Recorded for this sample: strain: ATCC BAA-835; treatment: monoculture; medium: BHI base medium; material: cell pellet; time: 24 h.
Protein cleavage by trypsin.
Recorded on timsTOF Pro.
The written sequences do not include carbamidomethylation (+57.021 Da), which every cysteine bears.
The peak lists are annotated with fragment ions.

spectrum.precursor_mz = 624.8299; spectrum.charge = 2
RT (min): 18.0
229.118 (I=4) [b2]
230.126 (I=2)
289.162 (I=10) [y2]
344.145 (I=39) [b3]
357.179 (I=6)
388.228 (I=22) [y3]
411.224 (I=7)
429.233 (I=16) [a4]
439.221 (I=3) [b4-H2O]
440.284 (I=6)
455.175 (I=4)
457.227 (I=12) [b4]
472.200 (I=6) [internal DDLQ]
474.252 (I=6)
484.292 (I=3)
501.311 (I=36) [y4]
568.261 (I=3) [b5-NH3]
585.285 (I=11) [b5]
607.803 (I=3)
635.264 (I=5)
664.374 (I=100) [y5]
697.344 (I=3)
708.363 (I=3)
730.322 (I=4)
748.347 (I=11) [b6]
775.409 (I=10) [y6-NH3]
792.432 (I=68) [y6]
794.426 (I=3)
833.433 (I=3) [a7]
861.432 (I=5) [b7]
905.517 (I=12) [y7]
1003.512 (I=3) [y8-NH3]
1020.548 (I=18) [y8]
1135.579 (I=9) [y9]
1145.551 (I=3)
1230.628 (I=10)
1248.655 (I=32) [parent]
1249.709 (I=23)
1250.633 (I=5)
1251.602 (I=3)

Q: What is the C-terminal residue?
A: R, that is, arginine.

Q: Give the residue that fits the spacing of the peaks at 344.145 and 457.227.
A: Gap: 113.082 | Match: leucine or isoleucine (L/I) | Residue mass: 113.084

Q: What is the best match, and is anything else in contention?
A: LDDLQYLVNR
How sure: 0.99